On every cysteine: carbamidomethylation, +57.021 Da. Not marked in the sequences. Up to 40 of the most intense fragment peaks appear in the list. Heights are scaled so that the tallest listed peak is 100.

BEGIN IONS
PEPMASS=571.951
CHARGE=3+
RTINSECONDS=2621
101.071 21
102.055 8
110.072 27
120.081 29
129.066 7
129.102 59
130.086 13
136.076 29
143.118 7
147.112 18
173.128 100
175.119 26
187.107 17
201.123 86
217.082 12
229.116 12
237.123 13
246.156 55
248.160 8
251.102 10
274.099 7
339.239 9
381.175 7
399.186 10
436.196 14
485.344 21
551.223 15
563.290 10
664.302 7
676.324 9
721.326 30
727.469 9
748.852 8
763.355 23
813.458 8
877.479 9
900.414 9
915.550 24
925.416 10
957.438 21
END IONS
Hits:
#1 SIQN(deam)SLLGHSSVEDAR	moderate, 65%
#2 SIQ(deam)NSLLGHSSVEDAR	very low, 35%
Source protein: Interferon-stimulated gene 20 kDa protein (ISG20, Q96AZ6); Position in protein: 141-156; Species: Homo sapiens
Marked peaks (best match): 101.071 = imm Q | 102.055 = imm E | 110.072 = imm H | 173.128 = a2 | 175.119 = y1 | 187.107 = SV internal | 201.123 = b2 | 229.116 = VE internal | 246.156 = y2 | 676.324 = y6 | 748.852 = y14-NH3^2+ | 763.355 = y7 | 900.414 = y8 | 957.438 = y9

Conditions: The sample originates from Homo sapiens. Sample conditions: material: peripheral blood mononuclear cells; treatment: inflammatory stimulation; extract: cytoplasmic protein fraction; method: Q Exactive, shotgun LC-MS/MS. Protein digestion was performed with trypsin. Peptide fragmentation: HCD.